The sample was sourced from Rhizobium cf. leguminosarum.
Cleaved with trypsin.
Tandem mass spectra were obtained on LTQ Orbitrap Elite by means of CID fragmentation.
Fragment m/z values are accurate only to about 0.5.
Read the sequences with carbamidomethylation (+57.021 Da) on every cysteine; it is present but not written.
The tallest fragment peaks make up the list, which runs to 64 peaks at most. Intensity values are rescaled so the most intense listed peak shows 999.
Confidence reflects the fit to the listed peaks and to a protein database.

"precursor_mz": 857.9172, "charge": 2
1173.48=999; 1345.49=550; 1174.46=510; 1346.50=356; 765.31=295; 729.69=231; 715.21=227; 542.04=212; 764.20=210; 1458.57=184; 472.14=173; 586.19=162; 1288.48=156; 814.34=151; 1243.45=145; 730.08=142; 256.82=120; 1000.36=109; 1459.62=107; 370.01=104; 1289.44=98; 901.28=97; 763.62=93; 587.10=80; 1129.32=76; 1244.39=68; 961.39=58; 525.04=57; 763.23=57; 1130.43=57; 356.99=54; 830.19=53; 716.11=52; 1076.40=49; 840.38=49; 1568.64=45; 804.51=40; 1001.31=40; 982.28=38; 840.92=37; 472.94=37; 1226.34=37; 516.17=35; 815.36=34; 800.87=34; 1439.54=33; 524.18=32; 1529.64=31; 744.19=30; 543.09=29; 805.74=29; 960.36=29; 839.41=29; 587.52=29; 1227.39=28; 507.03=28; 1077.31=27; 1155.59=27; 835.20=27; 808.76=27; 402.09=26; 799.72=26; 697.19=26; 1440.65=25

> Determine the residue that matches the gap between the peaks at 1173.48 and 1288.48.
The gap amounts to 115.00; the matching residue is aspartate (D) at residue mass 115.03.

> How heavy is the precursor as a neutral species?
Neutral mass = 2 × (m/z − 1.00728) = 1713.820 Da.

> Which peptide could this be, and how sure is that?
NAALGDPDFVENPVEK
Probability: 0.99

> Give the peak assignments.
y4 = 472.14 | y5 = 586.19 | y6 = 715.21 | y7 = 814.34 | y8 = 961.39 | y9 = 1076.40 | y10 = 1173.48 | y11 = 1288.48 | y12 = 1345.49 | y13 = 1458.57 | y13^2 = 729.69 | y14 = 1529.64 | y14^2 = 765.31 | y15^2 = 800.87 | b3 = 256.82 | b4 = 370.01 | b6 = 542.04 | b9 = 901.28 | b10 = 1000.36 | b11 = 1129.32 | b12 = 1243.45 | b14 = 1439.54 | b15 = 1568.64 | y3-H2O = 356.99 | y6-H2O = 697.19 | b6-H2O = 524.18 | b6-NH3 = 525.04 | b10-H2O = 982.28 | b12-NH3 = 1226.34 | y4 M+1 = 472.94 | b6 M+1 = 543.09 | y5 M+1 = 587.10 | y6 M+1 = 716.11 | y7 M+1 = 815.36 | b10 M+1 = 1001.31 | y9 M+1 = 1077.31 | b11 M+1 = 1130.43 | y10 M+1 = 1174.46 | b12-NH3 M+1 = 1227.39 | b12 M+1 = 1244.39 | y11 M+1 = 1289.44 | y12 M+1 = 1346.50 | y13 M+1 = 1459.62

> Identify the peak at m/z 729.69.
Identity of m/z 729.69: y13^2 - the last 13 residues (LGDPDFVENPVEK), charge 2+.

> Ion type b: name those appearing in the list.
b3, b4, b6, b9, b10, b11, b12, b14 and b15.

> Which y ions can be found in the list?
y4, y5, y6, y7, y8, y9, y10, y11, y12, y13, y14 and y15.

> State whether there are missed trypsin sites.
None were missed.